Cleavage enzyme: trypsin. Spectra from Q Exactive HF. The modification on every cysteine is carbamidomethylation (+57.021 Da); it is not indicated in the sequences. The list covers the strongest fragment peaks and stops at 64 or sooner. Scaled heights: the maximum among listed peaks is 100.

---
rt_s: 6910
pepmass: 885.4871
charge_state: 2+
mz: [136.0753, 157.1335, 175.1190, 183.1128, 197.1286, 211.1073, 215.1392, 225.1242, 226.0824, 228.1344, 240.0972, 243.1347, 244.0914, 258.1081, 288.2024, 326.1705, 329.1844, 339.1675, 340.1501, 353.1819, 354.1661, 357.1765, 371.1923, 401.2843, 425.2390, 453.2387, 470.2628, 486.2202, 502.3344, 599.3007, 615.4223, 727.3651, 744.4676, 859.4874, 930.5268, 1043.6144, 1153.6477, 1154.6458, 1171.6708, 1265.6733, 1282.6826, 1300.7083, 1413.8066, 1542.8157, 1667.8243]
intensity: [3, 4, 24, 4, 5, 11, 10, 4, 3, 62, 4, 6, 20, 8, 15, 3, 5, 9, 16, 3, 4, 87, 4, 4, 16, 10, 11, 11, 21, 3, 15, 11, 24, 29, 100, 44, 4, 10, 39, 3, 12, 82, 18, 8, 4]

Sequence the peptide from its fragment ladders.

The precursor appears at m/z 885.4871 with charge 2+; its neutral mass is 1768.960 Da.

From a start of water plus a proton (19.018), the y ions read from the C-terminal end:
y1 175.1190: +156.1012 = R
y2 288.2024: +113.0834 = L/I
y3 401.2843: +113.0819 = L/I
y4 502.3344: +101.0501 = T
y5 615.4223: +113.0879 = L/I
y6 744.4676: +129.0453 = E
y7 859.4874: +115.0198 = D
y8 930.5268: +71.0394 = A
y9 1043.6144: +113.0876 = L/I
y10 1171.6708: +128.0564 = Q
y11 1300.7083: +129.0375 = E
y12 1413.8066: +113.0983 = L/I
Gap between the last y ion and the whole peptide (MH+): 356.16 = a gap, not read here

From the N-terminus, the b series, with one proton (1.007) as its origin:
b2 228.1344: +227.1271 = a gap consistent with A + R, or L/I + N, or Q + V
b3 357.1765: +129.0421 = E
b4 470.2628: +113.0863 = L/I
b5 599.3007: +129.0379 = E
b6 727.3651: +128.0644 = Q

Together the steps give [gap 227.1271]ELEQLADELTLLR, with each open stretch written as its mass. Read L as L or I.

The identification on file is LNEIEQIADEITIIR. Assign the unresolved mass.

- LN: calculated 227.127, observed 227.1271
Its calculated mass is 1768.957 Da, and the precursor gives 1768.960.

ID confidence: near certain
Assigned peaks:
175.12	y1
197.13	internal-IT-H2O
211.11	b2-NH3
215.14	internal-IT
225.12	internal-EI-H2O
226.08	internal-NE-H2O
228.13	b2
240.10	internal-EQ-H2O
243.13	internal-EI
244.09	internal-NE
258.11	internal-EQ
288.20	y2
329.18	a3
339.17	b3-H2O
340.15	b3-NH3
353.18	internal-IEQ-H2O
357.18	b3
371.19	internal-IEQ
401.28	y3
453.24	b4-NH3
470.26	b4
486.22	internal-NEIE
502.33	y4
599.30	b5
615.42	y5
727.37	b6
744.47	y6
859.49	y7
930.53	y8
1043.61	y9
1153.65	y10-H2O
1154.65	y10-NH3
1171.67	y10
1282.68	y11-H2O
1300.71	y11
1413.81	y12
1542.82	y13